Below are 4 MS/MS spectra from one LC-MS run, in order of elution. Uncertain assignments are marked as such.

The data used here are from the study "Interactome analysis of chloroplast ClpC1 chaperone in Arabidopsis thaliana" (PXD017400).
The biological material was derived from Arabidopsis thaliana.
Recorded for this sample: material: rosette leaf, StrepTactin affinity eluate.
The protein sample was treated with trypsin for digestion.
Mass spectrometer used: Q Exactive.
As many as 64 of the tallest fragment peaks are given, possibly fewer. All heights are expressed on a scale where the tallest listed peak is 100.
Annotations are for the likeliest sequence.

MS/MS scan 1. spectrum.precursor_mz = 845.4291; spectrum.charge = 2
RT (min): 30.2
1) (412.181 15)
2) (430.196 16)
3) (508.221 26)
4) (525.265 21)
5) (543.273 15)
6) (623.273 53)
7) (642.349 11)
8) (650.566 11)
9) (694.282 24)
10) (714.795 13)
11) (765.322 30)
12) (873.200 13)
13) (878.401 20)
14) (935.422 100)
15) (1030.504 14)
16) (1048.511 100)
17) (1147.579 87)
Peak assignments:
508.221 y5
694.282 y7 +AD
765.322 y8 +A
878.401 y9 +L
935.422 y10 +G
1048.511 y11 +I
1147.579 y12 +V
430.196 b4
543.273 b5 +I
642.349 b6 +V
1030.504 y11-H2O
412.181 b4-H2O
525.265 b5-H2O
Leading candidate: AQETIVIGLAADSGC[Carbamidomethyl]GK (confidence 0.99)
Modified residues: carbamidomethylation on C15 | Share of listed intensity explained: 84% | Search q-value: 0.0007 | Source protein: Phosphoribulokinase, chloroplastic (At1g32060, P25697) | Location: 47-63 | Measured neutral mass: 1688.844 Da | Termini: one end was not made by the enzyme | Order not shown by the fragments: A1-T4, A11-D12, S13-K17

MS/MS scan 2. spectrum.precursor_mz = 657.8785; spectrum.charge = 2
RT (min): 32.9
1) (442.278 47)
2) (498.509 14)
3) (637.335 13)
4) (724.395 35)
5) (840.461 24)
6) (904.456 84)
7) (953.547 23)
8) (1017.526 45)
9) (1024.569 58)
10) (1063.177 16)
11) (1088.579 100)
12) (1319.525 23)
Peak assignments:
442.278 y4
904.456 y8
1017.526 y9 +I
1088.579 y10 +A
840.461 y8-CH4SO
953.547 y9-CH4SO
Leading candidate: LIAIDSM[Oxidation]IPIGR (confidence 0.90)
Modified residues: oxidation on M7 | Share of listed intensity explained: 67% | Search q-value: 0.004 | Source protein: ATP synthase subunit alpha, chloroplastic (atpA, P56757) | Location: 151-162 | Measured neutral mass: 1313.742 Da | Termini: one end was not made by the enzyme | Order not shown by the fragments: D5-I8, P9-R12

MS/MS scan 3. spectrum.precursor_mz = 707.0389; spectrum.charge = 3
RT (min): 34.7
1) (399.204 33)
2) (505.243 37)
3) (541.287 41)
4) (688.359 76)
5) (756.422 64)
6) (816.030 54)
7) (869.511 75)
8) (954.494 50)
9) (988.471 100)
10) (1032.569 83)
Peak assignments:
541.287 y5
688.359 y6 +F
988.471 y9 +NDA
756.422 b7
869.511 b8 +L
1032.569 b9 +Y
Leading candidate: K[Carbamidomethyl]LASLADLYVNDAFGTAHR (confidence 0.25) or KLASLAD[Carbamidomethyl]LYVNDAFGTAHR (confidence 0.05)
Too few site-determining ions to place the modification firmly.
Measured neutral mass: 2118.095 Da

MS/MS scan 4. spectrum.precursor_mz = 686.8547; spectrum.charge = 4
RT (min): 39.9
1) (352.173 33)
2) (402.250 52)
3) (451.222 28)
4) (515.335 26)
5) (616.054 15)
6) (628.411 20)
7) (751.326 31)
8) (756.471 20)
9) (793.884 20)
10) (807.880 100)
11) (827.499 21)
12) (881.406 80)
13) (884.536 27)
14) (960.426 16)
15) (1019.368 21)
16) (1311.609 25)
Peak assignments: nothing assigned
Leading candidate: no confident match
Measured neutral mass: 2743.390 Da